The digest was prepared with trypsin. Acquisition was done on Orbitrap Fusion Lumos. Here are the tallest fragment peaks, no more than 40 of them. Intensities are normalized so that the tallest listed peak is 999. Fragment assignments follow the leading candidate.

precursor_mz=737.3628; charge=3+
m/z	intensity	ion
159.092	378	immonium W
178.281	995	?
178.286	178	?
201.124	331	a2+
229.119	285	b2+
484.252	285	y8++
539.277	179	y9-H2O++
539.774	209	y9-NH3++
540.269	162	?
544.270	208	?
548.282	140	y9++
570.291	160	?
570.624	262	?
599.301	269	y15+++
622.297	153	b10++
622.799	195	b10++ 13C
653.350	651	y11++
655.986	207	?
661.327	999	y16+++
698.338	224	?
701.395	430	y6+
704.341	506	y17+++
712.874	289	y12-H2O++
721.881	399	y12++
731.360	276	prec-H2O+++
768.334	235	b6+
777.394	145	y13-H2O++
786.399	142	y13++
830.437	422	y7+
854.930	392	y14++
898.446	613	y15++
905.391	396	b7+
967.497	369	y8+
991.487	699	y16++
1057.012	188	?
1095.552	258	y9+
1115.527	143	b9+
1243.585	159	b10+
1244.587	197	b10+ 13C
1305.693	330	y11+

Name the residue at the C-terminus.
Arginine (R).

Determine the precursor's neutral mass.
That works out to 2209.067 Da: (m/z − 1.00728) × 3.

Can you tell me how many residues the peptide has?
Residue count: 18.

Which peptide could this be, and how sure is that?
VEWSHEHPIQHEENILGR
Reliability: very high
Next best: n/a